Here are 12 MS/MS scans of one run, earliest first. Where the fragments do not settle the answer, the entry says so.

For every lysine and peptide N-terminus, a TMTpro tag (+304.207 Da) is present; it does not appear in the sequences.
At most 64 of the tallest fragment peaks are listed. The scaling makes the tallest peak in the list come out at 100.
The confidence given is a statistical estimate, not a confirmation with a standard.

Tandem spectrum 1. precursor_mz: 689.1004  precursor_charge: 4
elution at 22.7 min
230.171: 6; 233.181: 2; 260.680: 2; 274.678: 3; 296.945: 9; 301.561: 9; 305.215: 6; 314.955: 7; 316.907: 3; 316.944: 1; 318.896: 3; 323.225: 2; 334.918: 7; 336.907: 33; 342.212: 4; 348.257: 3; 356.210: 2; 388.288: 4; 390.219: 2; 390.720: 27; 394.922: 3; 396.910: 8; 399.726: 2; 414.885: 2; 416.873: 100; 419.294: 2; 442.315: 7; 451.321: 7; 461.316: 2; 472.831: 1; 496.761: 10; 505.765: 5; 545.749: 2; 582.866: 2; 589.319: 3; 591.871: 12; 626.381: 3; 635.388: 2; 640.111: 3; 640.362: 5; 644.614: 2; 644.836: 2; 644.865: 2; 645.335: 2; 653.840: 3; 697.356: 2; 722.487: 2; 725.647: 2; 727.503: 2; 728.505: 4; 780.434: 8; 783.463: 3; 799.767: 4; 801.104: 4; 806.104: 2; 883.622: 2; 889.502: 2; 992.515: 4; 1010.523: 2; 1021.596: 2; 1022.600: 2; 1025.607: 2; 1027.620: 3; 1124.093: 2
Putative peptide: unassigned

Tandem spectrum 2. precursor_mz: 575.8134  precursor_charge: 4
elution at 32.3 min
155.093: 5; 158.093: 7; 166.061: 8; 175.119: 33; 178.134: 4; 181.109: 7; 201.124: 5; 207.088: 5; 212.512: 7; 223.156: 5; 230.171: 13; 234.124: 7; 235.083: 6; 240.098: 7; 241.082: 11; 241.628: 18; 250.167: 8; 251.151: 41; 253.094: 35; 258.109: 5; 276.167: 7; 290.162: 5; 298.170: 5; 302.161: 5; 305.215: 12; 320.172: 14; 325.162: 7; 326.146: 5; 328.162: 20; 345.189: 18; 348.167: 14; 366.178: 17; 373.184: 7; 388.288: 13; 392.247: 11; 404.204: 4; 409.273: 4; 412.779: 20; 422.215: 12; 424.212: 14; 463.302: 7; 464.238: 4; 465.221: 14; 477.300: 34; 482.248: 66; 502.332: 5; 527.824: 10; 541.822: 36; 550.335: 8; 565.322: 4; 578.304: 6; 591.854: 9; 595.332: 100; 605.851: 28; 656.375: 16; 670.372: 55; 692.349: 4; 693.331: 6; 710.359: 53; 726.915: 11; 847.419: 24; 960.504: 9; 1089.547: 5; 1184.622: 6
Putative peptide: no peptide assigned

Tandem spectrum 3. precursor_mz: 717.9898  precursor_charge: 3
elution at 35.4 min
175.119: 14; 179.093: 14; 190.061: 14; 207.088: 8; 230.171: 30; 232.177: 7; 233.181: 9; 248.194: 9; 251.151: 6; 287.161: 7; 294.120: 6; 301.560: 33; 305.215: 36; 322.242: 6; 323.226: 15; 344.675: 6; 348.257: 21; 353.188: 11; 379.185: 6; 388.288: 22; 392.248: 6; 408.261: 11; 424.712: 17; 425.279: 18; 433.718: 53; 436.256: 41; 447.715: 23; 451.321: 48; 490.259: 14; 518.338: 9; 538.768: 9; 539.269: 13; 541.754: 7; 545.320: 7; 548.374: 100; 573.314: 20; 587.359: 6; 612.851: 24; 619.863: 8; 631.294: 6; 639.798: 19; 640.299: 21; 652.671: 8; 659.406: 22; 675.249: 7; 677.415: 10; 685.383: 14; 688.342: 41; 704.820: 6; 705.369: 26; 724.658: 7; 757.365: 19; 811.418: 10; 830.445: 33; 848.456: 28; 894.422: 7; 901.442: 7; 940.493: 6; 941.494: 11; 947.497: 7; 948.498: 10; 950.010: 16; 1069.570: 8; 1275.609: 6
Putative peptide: MHDS[Phospho]HLS[Phospho]SDEPK at M+1 0.55; alternatively MHDS[Phospho]HLSS[Phospho]DEPK at M+1 0.40
The doubt is over which residue is modified.
Annotated peaks, assuming the first: 287.161 = b2 2+, 305.215 = whole tag, 344.675 = b3 2+, 379.185 = b4-H3PO4 2+, 408.261 = a1, 436.256 = b1, 447.715 = b5-H3PO4 2+, 451.321 = y1, 545.320 = a2, 548.374 = y2, 573.314 = b2, 640.299 = y8-NH3 2+, 659.406 = y3-H2O, 677.415 = y3, 688.342 = b3, 757.365 = b4-H3PO4, 894.422 = b5-H3PO4, 948.498 = y6-H3PO4

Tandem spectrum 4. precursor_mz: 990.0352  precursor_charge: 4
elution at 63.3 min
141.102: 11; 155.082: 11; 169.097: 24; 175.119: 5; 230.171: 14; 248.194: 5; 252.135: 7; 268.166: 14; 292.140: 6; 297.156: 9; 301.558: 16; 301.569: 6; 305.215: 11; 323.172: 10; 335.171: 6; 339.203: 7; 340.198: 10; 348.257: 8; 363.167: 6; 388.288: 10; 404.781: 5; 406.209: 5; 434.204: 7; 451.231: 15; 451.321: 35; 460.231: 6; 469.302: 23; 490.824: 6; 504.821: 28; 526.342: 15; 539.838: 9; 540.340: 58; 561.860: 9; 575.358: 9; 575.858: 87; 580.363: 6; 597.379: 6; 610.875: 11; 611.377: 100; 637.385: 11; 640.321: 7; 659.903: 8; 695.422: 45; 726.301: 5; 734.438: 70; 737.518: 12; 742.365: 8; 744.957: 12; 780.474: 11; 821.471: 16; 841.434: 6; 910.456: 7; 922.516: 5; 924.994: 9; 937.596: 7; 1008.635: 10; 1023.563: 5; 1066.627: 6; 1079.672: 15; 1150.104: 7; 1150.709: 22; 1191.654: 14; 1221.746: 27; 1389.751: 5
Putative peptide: KAEAAAAPAVAPGPAQPGHVS[Phospho]PTPATTSPGEK at M+1 0.90; alternatively KAEAAAAPAVAPGPAQPGHVSPT[Phospho]PATTSPGEK at M+1 0.05
The doubt is over which residue is modified.
Order taken from the database: P12-S21, P22-T23, P24-A25
Annotated peaks, assuming the first: 141.102 = int(AP-CO), 155.082 = int(PG), 169.097 = int(AP), 252.135 = int(PGP), 268.166 = int(PAV), 292.140 = int(PGH), 297.156 = int(PAQ), 305.215 = whole tag, 323.172 = int(APGP), 339.203 = int(APAV), 404.781 = b2 2+, 451.231 = int(PGPAQ), 451.321 = y1, 469.302 = b3 2+, 504.821 = b4 2+, 540.340 = b5 2+, 575.858 = b6 2+, 580.363 = y2, 611.377 = b7 2+, 637.385 = y3, 659.903 = b8 2+, 695.422 = b9 2+, 734.438 = y4, 737.518 = b1, 744.957 = b10 2+, 780.474 = b11 2+, 821.471 = y5, 922.516 = y6, 924.994 = y16-H3PO4 2+, 937.596 = b3, 1008.635 = b4, 1023.563 = y7, 1079.672 = b5, 1150.104 = y21-H3PO4 2+, 1150.709 = b6, 1191.654 = y9, 1221.746 = b7, 1389.751 = y11

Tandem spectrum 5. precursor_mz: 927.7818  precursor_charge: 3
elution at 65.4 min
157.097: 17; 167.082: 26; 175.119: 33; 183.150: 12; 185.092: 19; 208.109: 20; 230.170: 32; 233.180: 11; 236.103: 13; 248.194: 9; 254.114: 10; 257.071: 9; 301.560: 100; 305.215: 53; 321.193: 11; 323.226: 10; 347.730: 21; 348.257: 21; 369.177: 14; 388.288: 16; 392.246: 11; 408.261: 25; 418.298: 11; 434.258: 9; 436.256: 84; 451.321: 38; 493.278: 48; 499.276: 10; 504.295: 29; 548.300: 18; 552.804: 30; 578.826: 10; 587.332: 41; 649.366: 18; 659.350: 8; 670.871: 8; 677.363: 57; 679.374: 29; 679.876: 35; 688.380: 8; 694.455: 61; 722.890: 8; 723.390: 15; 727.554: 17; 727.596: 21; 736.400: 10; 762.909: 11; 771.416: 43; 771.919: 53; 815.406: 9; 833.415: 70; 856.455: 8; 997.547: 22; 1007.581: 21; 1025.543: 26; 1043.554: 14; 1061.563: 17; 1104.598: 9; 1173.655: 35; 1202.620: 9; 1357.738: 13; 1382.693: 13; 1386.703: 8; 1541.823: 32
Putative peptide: MGPSSS[Phospho]PIPSPSPS[Phospho]PTDSKR at M+1 0.80; alternatively MGPSS[Phospho]SPIPSPSPS[Phospho]PTDSKR at M+1 0.15
The doubt is over which residue is modified.
Annotated peaks, assuming the first: 157.097 = int(PS-CO), 167.082 = int(PS-H2O), 175.119 = y1, 185.092 = int(PS), 305.215 = whole tag, 347.730 = y3 2+, 369.177 = int(PSPS), 408.261 = a1, 436.256 = b1, 493.278 = b2, 504.295 = y6 2+, 587.332 = y8-H3PO4 2+, 649.366 = a4, 659.350 = b4-H2O, 677.363 = b4, 679.374 = y10-H3PO4 2+, 679.876 = y10-H3PO4 2+ iso1, 694.455 = y3, 722.890 = y11-H3PO4 2+, 723.390 = y11-H3PO4 2+ iso1, 771.416 = y12-H3PO4 2+, 771.919 = y12-H3PO4 2+ iso1, 833.415 = b6-H3PO4, 1007.581 = y6, 1043.554 = b8-H3PO4, 1173.655 = y8-H3PO4, 1357.738 = y10-H3PO4, 1541.823 = y12-H3PO4

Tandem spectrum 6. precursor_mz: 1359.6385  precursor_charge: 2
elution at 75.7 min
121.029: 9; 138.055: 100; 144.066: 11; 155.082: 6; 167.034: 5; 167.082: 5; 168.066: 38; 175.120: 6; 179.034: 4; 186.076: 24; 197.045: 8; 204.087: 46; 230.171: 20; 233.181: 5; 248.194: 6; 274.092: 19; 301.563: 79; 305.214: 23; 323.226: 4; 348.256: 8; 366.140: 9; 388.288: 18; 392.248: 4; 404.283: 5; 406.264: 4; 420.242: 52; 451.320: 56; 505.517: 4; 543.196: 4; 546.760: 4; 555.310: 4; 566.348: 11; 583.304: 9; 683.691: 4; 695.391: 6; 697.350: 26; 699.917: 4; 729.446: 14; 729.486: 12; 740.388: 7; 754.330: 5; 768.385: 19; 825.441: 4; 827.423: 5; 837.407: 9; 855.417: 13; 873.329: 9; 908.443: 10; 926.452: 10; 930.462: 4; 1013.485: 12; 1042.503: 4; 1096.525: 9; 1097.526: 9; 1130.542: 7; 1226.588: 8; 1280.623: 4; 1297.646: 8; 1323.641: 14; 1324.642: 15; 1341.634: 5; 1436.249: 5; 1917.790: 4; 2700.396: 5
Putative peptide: DYNASASTIS[Phospho]PPSSMEEDK at M+1 0.70; alternatively DYNASAST[Phospho]ISPPSSMEEDK at M+1 0.25
The doubt is over which residue is modified.
Annotated peaks, assuming the first: 305.214 = whole tag, 392.248 = a1, 420.242 = b1, 451.320 = y1, 555.310 = a2, 566.348 = y2, 583.304 = b2, 695.391 = y3, 697.350 = b3, 740.388 = a4, 768.385 = b4, 827.423 = a5, 837.407 = b5-H2O, 855.417 = b5, 908.443 = b6-H2O, 926.452 = b6, 1013.485 = b7, 1042.503 = y6, 1096.525 = b8-H2O, 1097.526 = b8-H2O iso1, 1226.588 = y8, 1323.641 = y9, 1324.642 = y9 iso1

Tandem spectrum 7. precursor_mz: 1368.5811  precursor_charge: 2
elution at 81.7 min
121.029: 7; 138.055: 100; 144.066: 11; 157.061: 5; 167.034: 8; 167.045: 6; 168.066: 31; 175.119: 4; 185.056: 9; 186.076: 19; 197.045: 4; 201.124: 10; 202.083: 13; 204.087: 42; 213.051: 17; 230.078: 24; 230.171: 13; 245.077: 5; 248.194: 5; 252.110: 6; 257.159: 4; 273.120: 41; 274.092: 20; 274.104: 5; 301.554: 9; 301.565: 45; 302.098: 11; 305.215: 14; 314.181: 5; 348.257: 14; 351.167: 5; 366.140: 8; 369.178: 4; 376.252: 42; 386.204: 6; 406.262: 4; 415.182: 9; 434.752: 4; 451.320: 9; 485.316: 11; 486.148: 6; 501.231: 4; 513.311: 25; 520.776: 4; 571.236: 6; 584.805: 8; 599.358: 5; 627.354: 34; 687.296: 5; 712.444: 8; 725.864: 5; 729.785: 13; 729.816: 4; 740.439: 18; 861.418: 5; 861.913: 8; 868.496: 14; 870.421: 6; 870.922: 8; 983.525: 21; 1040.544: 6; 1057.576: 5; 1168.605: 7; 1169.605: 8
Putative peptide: AHNLQDGQLS[Phospho]DTGDLGEDIAS[Phospho]N at M+2 0.60; alternatively AHNLQDGQLSDT[Phospho]GDLGEDIAS[Phospho]N at M+2 0.30
The doubt is over which residue is modified.
Annotated peaks, assuming the first: 202.083 = y2-H3PO4, 273.120 = y3-H3PO4, 274.104 = int(DTG), 302.098 = int(GED), 305.215 = whole tag, 348.257 = a1, 376.252 = b1, 386.204 = y4-H3PO4, 415.182 = int(DLGE), 485.316 = a2, 501.231 = y5-H3PO4, 513.311 = b2, 599.358 = a3, 627.354 = b3, 687.296 = y7-H3PO4, 712.444 = a4, 740.439 = b4, 868.496 = b5, 983.525 = b6, 1040.544 = b7, 1168.605 = b8, 1169.605 = b8 iso1

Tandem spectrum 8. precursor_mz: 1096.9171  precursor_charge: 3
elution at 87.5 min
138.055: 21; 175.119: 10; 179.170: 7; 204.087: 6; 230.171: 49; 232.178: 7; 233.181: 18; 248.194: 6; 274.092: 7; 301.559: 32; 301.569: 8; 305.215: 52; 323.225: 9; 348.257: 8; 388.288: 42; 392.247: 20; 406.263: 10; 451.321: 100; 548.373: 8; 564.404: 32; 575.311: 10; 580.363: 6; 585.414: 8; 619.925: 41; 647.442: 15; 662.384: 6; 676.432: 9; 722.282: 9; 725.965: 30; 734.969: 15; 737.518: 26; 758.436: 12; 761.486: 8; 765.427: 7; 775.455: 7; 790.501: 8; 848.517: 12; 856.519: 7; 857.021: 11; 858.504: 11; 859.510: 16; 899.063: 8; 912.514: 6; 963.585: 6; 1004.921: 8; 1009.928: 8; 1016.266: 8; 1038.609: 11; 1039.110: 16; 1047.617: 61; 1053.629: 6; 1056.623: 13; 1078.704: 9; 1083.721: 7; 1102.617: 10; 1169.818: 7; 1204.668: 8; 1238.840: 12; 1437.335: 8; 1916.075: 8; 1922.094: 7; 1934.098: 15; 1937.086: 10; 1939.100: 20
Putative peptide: KKS[Phospho]PDFNLTGS[Phospho]QSNM[Oxidation]LK at M+1 0.70; alternatively KKS[Phospho]PDFNLT[Phospho]GSQSNM[Oxidation]LK at M+1 0.10; alternatively something else 0.20
The doubt is over which residue is modified.
Annotated peaks, assuming the first: 305.215 = whole tag, 451.321 = y1, 564.404 = y2, 585.414 = b2 2+, 619.925 = b3-H3PO4 2+, 647.442 = y3-CH4SO, 725.965 = b5-H3PO4 2+, 737.518 = b1, 761.486 = y4-CH4SO, 848.517 = y5-CH4SO, 856.519 = b7-H3PO4 2+, 857.021 = b7-H3PO4 2+ iso1, 912.514 = y5, 963.585 = b9-H3PO4 2+, 1169.818 = b2, 1238.840 = b3-H3PO4

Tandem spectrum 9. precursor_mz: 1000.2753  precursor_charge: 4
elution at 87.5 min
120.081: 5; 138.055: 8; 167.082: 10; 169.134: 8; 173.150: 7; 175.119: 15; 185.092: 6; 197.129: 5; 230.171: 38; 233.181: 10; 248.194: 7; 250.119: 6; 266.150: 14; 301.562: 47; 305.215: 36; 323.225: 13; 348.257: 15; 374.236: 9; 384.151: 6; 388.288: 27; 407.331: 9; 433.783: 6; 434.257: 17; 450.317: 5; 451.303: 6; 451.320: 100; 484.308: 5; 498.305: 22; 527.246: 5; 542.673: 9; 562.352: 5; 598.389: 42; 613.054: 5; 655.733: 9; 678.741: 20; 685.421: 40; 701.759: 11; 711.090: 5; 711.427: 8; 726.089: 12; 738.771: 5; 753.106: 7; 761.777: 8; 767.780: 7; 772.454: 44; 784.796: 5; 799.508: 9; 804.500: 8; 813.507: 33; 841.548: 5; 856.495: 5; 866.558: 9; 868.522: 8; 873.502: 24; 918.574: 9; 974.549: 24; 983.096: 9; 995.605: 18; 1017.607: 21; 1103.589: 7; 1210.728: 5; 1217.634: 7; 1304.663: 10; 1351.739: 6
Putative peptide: EKEPTKPLES[Phospho]PTS[Phospho]PVSNETTSSFK at M+1 0.80; alternatively EKEPTKPLES[Phospho]PT[Phospho]SPVSNETTSSFK at M+1 0.10
The doubt is over which residue is modified.
Annotated peaks, assuming the first: 120.081 = immonium F, 169.134 = int(PV-CO), 197.129 = int(PV), 305.215 = whole tag, 433.783 = b2 2+, 434.257 = b1, 451.320 = y1, 498.305 = b3 2+, 527.246 = int(PVSNE), 542.673 = b6 3+, 562.352 = int(KE), 598.389 = y2, 655.733 = b9 3+, 685.421 = y3, 772.454 = y4, 804.500 = b6-H2O 2+, 813.507 = b6 2+, 841.548 = int(PTKPL), 866.558 = b2, 873.502 = y5, 918.574 = b8 2+, 974.549 = y6, 983.096 = b9 2+, 995.605 = b3, 1017.607 = b10-H3PO4 2+, 1103.589 = y7, 1217.634 = y8, 1304.663 = y9

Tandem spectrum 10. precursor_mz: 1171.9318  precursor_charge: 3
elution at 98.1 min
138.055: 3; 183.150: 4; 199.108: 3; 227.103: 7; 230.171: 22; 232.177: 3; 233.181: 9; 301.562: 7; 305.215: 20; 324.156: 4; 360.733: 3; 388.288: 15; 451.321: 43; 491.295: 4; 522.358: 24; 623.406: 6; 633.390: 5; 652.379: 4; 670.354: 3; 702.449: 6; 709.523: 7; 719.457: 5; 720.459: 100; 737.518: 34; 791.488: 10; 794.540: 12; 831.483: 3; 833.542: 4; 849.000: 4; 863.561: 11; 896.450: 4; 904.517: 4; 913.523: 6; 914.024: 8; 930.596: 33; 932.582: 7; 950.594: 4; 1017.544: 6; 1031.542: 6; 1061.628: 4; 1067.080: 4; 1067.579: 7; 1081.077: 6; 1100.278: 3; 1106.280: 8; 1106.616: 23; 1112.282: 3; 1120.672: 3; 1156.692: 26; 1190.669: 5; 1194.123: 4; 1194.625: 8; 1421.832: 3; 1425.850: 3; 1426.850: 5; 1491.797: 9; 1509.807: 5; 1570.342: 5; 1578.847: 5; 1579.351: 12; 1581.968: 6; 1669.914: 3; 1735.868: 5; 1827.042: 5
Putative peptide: KGS[Phospho]SEES[Phospho]VDEDRGLVPEPLPTAK at M+1 0.55; alternatively KGSS[Phospho]EES[Phospho]VDEDRGLVPEPLPTAK at M+1 0.30; alternatively KGS[Phospho]S[Phospho]EESVDEDRGLVPEPLPTAK at M+1 0.10
The doubt is over which residue is modified.
Annotated peaks, assuming the first: 199.108 = int(PT), 227.103 = int(PE), 305.215 = whole tag, 324.156 = int(PEP), 360.733 = y4 2+, 451.321 = y1, 522.358 = y2, 623.406 = y3, 702.449 = y4-H2O, 709.523 = a1, 720.459 = y4, 737.518 = b1, 791.488 = y12 2+, 794.540 = b2, 833.542 = y5, 849.000 = y13 2+, 863.561 = b3-H3PO4, 904.517 = y14-H2O 2+, 913.523 = y14 2+, 914.024 = y14 2+ iso1, 930.596 = y6, 950.594 = b4-H3PO4, 1031.542 = b4-NH3, 1156.692 = y8, 1581.968 = y12

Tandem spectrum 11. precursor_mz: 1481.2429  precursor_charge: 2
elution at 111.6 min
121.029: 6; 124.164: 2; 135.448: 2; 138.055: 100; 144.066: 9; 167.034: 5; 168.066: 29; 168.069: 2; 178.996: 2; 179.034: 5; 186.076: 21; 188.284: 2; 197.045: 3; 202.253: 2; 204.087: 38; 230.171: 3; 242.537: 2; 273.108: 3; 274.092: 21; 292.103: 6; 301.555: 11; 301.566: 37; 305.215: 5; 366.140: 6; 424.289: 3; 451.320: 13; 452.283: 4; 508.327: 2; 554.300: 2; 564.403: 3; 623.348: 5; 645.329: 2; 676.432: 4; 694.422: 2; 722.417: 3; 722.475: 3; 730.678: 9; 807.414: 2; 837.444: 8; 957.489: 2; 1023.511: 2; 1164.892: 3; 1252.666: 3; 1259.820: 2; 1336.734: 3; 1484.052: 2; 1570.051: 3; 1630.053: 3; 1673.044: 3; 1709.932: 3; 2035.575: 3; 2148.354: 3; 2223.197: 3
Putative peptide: FGNVDADS[Phospho]PVEETIQDHSALK at M+1 0.65; alternatively FGNVDADSPVEET[Phospho]IQDHSALK at M+1 0.20; alternatively something else 0.15
The doubt is over which residue is modified.
Annotated peaks, assuming the first: 305.215 = whole tag, 424.289 = a1, 451.320 = y1, 452.283 = b1, 564.403 = y2, 623.348 = b3, 694.422 = a4, 722.417 = b4, 722.475 = y4, 837.444 = b5, 1023.511 = b7

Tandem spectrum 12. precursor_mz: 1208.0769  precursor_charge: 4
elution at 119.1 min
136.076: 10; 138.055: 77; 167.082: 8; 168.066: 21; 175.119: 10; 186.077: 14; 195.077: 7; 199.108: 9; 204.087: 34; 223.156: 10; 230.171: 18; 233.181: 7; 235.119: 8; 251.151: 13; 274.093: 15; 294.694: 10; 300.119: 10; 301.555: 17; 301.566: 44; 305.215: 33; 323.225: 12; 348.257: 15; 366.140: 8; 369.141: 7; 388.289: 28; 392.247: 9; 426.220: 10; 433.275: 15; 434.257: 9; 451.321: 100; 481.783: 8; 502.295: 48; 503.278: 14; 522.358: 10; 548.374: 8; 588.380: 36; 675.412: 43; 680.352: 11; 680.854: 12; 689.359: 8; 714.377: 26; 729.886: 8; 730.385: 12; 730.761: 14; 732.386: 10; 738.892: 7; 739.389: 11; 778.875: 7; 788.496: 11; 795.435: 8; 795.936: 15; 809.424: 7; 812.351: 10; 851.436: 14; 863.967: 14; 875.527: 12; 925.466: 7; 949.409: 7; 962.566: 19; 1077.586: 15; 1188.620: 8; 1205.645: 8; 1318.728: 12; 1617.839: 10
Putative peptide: QS[Phospho]PDHPTLGASVLHITENGPTEVDYS[Phospho]PSDIQDSSLSHK at M+2 0.95
Order taken from the database: S2-D4, P6-T16, E17-S26, P27-D29
Annotated peaks: 136.076 = immonium Y, 199.108 = int(PT), 223.156 = int(LH-CO), 235.119 = int(HP), 251.151 = int(LH), 294.694 = y2 2+, 300.119 = int(PSD), 305.215 = whole tag, 426.220 = b5-H3PO4 2+, 433.275 = b1, 451.321 = y1, 481.783 = y6 2+, 502.295 = b2-H3PO4, 588.380 = y2, 675.412 = y3, 680.352 = b16 3+, 689.359 = b11-H3PO4 2+, 714.377 = b4-H3PO4, 738.892 = b12-H3PO4 2+, 739.389 = b12-H3PO4 2+ iso1, 778.875 = b12-H2O 2+, 788.496 = y4, 795.435 = b13-H3PO4 2+, 795.936 = b13-H3PO4 2+ iso1, 809.424 = y12 2+, 812.351 = b4, 851.436 = b5-H3PO4, 863.967 = b14-H3PO4 2+, 875.527 = y5, 925.466 = y14-H3PO4 2+, 949.409 = b5, 962.566 = y6, 1077.586 = y7, 1188.620 = y8-NH3, 1205.645 = y8, 1318.728 = y9, 1617.839 = y12

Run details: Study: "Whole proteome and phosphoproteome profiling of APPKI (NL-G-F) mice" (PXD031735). The origin of the sample is Mus musculus. Conditions of this sample: material: brain. The enzyme used for digestion was trypsin. The fragmentation method was HCD, and the measurements were made on Q Exactive HF.